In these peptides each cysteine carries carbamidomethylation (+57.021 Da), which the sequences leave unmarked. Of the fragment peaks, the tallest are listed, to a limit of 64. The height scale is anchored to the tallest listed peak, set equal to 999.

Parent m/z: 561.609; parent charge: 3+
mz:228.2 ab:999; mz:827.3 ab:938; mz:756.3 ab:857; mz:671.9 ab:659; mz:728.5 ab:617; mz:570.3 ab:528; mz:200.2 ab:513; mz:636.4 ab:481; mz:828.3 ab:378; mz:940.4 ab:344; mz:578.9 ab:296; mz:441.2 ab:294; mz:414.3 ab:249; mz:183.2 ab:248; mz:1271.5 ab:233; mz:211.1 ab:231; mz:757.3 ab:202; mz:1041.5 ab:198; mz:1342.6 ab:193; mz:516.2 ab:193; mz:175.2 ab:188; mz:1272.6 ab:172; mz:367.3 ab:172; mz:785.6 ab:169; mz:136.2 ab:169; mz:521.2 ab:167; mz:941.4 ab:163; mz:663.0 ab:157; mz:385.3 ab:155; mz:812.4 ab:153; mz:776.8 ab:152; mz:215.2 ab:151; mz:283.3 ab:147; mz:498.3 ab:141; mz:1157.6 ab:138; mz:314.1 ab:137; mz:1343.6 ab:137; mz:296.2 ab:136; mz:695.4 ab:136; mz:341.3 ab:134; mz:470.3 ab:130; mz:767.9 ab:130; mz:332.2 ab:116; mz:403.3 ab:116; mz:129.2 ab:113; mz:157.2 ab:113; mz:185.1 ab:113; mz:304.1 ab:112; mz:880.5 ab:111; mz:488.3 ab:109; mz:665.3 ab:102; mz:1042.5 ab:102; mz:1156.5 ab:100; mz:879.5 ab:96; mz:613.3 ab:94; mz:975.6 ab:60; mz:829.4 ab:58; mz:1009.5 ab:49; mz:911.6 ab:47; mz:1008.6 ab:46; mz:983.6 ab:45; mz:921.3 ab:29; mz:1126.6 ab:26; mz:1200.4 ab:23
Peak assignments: y1+ +R (175.2); y2+ +E (304.1); y3+ +H (441.2); y4+ +E (570.3); y5+ +W (756.3); y6+ +A (827.3); y6++ (414.3); y7+ +L (940.4); y8+ +T (1041.5); y8++ (521.2); y9+ +D (1156.5); y9++ (578.9); y10+ +D (1271.5); y10++ (636.4); y11+ +A (1342.6); y11++ (671.9); y12++ +L (728.5); y13++ +N (785.6); b2+ +IN (228.2); b3+ +L (341.3); y11-H2O++ (663.0); b2-NH3+ (211.1); a2+ (200.2); y5+ iso1 (757.3); y6+ iso1 (828.3); y7+ iso1 (941.4); y8+ iso1 (1042.5); y10+ iso1 (1272.6); y11+ iso1 (1343.6)
Rank 1: INLADDTLAWEHER
Est. probability: 0.99
Mods: none; Formula: C73H111N21O25; Calculated mass: 1681.8060 Da; Share of listed intensity explained: 71%; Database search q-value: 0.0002; Protein match: BOS complex subunit ncln (ncln, Q6NZ07); Taxon: Danio rerio; Residues whose order the peaks leave open: none

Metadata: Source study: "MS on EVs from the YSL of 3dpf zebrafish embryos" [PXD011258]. Sample source (organism): Danio rerio. Digested with trypsin. Instrument = LTQ Orbitrap; fragmentation = HCD. Fragment m/z values are accurate only to about 0.5.